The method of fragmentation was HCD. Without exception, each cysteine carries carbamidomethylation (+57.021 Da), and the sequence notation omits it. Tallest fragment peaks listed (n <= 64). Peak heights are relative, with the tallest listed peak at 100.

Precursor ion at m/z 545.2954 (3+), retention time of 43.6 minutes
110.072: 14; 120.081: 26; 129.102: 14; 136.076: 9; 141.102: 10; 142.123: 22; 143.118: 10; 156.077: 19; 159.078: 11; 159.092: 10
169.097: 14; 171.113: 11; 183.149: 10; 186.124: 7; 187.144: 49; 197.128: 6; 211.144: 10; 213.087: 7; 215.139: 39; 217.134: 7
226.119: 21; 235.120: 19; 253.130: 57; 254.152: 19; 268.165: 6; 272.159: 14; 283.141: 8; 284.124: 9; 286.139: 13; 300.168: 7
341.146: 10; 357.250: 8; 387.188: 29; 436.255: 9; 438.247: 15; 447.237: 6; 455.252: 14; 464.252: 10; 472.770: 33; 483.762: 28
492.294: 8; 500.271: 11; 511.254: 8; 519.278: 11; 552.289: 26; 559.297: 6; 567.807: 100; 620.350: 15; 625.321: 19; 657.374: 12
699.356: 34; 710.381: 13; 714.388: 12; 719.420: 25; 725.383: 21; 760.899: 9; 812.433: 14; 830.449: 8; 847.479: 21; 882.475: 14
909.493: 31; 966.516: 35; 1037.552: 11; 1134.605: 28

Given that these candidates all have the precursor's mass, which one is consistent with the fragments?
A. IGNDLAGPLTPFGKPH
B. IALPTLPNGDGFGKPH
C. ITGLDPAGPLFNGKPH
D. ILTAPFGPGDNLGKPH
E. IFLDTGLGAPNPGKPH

Candidate C. Compare the matched b and y ions: 5 for A, 5 for B, 20 for C, 4 for D and 4 for E.

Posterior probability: 99%
Fragment matches: 110.072 (imm(H)); 120.081 (imm(F)); 141.102 (internal-PA-CO); 143.118 (internal-GL-CO); 156.077 (y1); 159.078 (internal-TG); 169.097 (internal-PA); 171.113 (internal-GL); 183.149 (internal-PL-CO); 186.124 (internal-GK); 187.144 (a2); 197.128 (b2-H2O); 211.144 (internal-PL); 213.087 (internal-DP); 215.139 (b2); 226.119 (internal-PAG); 235.120 (y2-H2O); 253.130 (y2); 254.152 (b3-H2O); 268.165 (internal-GPL); 272.159 (b3); 284.124 (internal-DPA); 286.139 (internal-GLD); 300.168 (internal-NGK); 341.146 (internal-DPAG); 387.188 (internal-TGLD); 436.255 (internal-PAGPL); 438.247 (y4); 447.237 (internal-FNGK); 455.252 (y8++); 483.762 (y9++); 500.271 (b5); 519.278 (y10++); 552.289 (y5); 559.297 (y11-NH3++); 567.807 (y11++); 625.321 (y12++); 657.374 (internal-PLFNGK); 699.356 (y6); 725.383 (b8); 760.899 (y15++); 812.433 (y7); 909.493 (y8); 966.516 (y9); 1037.552 (y10); 1134.605 (y11)